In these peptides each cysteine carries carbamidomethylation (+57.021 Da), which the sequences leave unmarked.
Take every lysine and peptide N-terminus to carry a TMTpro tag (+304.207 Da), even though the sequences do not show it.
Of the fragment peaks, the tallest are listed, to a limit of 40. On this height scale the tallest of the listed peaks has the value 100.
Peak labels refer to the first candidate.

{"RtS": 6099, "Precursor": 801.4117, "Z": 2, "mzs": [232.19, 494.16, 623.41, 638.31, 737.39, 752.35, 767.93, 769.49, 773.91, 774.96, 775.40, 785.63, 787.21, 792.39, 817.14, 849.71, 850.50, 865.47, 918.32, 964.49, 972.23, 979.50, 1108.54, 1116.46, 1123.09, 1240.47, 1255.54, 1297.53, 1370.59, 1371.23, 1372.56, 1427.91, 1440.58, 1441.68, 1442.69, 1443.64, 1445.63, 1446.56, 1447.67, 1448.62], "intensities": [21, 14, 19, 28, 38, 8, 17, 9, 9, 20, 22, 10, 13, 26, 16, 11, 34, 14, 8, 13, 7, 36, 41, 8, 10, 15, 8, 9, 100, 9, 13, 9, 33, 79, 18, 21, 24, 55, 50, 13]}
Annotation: 232.19 (y2), 494.16 (y4), 623.41 (y5), 752.35 (y6), 865.47 (y7), 964.49 (y8), 1240.47 (y10), 638.31 (b3), 737.39 (b4), 850.50 (b5), 979.50 (b6), 1108.54 (b7), 1255.54 (b8), 1370.59 (b9), 792.39 (p-18(2+))
Proposed peptide: GFEVIEEFDGR
Est. probability: 99%
Elemental formula: C66[13C]7H109N15[15N]2O23
Precursor error: +1.9 ppm
Share of listed intensity explained: 46%
Backbone bonds with an ion: 8 of 10
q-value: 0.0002
Protein: Tight junction protein 2 (Tjp2, Q9Z0U1)
Precursor neutral mass: 1600.809 Da

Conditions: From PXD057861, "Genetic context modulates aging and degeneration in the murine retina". In terms of species, the sample is from Mus musculus. Conditions of this sample: material: retina; mixed conditions: nine mouse strains at 4, 12 and 18 months, both sexes, plus pooled carrier channel. Protease used: trypsin. Peptides were fragmented with CID and the spectra were recorded on Orbitrap Eclipse. The fragment scans are low resolution (about ±0.5 m/z).